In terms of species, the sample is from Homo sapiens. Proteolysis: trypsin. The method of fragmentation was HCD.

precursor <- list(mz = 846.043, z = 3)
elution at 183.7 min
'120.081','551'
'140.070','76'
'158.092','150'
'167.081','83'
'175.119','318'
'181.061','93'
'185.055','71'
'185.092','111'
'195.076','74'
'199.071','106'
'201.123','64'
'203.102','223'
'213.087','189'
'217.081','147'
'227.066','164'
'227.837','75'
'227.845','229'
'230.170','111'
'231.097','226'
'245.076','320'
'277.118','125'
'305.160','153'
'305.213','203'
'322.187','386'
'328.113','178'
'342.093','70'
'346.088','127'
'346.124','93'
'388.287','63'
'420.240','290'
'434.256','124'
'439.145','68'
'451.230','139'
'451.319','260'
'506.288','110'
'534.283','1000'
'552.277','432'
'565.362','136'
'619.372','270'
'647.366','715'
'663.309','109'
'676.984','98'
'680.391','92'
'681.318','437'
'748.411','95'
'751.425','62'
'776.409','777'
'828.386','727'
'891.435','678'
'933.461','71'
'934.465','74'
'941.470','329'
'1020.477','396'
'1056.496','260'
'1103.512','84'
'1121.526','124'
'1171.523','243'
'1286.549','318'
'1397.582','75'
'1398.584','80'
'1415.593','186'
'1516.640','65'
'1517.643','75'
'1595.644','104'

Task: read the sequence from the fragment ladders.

The neutral mass calculated from the precursor m/z 846.043 and charge 3+ is 2535.107 Da.

y series, C-terminal residue first, counted from water plus a proton (19.018):
y1 175.119: +156.101 = R
y2 322.187: +147.068 = F
y3 451.230: +129.043 = E
y4 552.277: +101.047 = T
y5 681.318: +129.041 = E
y6 828.386: +147.068 = F
y7 941.470: +113.084 = L/I
y8 1056.496: +115.026 = D
y9 1171.523: +115.027 = D
y10 1286.549: +115.026 = D
y11 1415.593: +129.044 = E
y12 1516.640: +101.047 = T
From the end of the y ladder to the whole peptide (MH+): 1019.47 = a gap, not read here

b ions: N-terminus first, starting mass one proton (1.007):
b1 420.240: +419.233 = D with the terminal +304.21
b2 534.283: +114.043 = N
b3 647.366: +113.083 = L/I
b4 776.409: +129.043 = E
b5 891.435: +115.026 = D
b6 1020.477: +129.042 = E
b7 1121.526: +101.049 = T
b? 1595.644: +474.118 = a gap, not read here

We match the spectrum to [TMTpro]-DNLEDETEDDDLFETEFR, calculated mass 2535.110 Da. The masses do not tell L from I, so that choice is not read from the ladders.

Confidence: confident, 99%
Marked peaks:
175.119: y1
322.187: y2
451.230: y3
552.277: y4
681.318: y5
828.386: y6
941.470: y7
1056.496: y8
1171.523: y9
1286.549: y10
1415.593: y11
1516.640: y12
420.240: b1
534.283: b2
647.366: b3
776.409: b4
891.435: b5
1020.477: b6
1121.526: b7
1595.644: b11
158.092: y1-NH3
305.160: y2-NH3
663.309: y5-H2O
1397.582: y11-H2O
1103.512: b7-H2O
506.288: a2
619.372: a3
748.411: a4
203.102: internal ET-CO
213.087: internal ET-H2O
217.081: internal ED-CO
227.066: internal ED-H2O
231.097: internal ET
245.076: internal ED
277.118: internal FE
328.113: internal DET-H2O
346.088: internal DDD
346.124: internal DET
120.081: imm F
305.213: cleaved tag
1398.584: y11-H2O M+1
1517.643: y12 M+1